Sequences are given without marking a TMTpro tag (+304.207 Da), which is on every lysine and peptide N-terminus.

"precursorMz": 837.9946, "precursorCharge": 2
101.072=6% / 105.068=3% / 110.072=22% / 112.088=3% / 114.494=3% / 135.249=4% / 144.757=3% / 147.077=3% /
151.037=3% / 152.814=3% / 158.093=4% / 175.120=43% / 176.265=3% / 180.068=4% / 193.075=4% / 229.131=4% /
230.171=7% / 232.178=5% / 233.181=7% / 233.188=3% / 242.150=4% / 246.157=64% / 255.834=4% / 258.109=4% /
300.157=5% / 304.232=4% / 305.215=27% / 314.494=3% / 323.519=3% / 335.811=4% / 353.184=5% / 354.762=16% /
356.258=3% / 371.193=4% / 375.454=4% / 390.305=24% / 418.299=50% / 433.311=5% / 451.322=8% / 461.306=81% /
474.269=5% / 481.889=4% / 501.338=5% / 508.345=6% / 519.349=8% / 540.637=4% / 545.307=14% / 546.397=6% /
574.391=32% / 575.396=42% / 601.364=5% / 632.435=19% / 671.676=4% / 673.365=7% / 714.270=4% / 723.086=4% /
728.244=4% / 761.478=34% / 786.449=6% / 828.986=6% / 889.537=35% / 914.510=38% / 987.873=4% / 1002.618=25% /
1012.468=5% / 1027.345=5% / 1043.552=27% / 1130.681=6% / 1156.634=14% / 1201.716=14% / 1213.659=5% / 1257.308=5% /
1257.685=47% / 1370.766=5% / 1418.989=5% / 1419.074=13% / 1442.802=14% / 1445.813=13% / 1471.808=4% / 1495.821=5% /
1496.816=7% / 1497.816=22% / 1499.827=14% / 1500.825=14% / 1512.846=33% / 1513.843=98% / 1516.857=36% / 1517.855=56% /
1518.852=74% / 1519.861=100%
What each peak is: y1 = 175.120 | y2 = 246.157 | y4 = 474.269 | y5 = 545.307 | y6 = 673.365 | y7 = 786.449 | y8 = 914.510 | y9 = 1043.552 | y10 = 1156.634 | y11 = 1257.685 | b1 = 418.299 | b2 = 519.349 | b3 = 632.435 | b4 = 761.478 | b5 = 889.537 | b6 = 1002.618 | b7 = 1130.681 | b8 = 1201.716 | y1-NH3 = 158.093 | y2-NH3 = 229.131 | b2-H2O = 501.338 | a1 = 390.305 | prec-H2O^2+ = 828.986 | internal-AVE = 300.157 | internal-LEQ-H2O = 353.184 | internal-LEQ = 371.193 | Q immonium = 101.072 | R-NH3 immonium = 112.088 | whole tag = 305.215
Putative peptide: LTLEQLQAVEAR - high, 99%
Chemical formula: C67[13C]7H128N18[15N]2O23 | Error: +6.5 ppm | Share of listed intensity explained: 39% | Backbone bonds with an ion: 10 of 11 | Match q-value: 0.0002 | Species: Mus musculus | Precursor neutral mass: 1673.975 Da

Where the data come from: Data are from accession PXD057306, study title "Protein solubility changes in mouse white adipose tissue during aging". The sample is from Mus musculus. The study examines how protein solubility (the insoluble proteome) changes in mouse white adipose tissue with aging. Soluble and insoluble tissue fractions were labeled with 18-plex TMT, pooled into one mix, and analyzed as a series of basic pH reverse phase fractions. The proteins had been digested by trypsin. Acquisition: HCD on Q Exactive HF.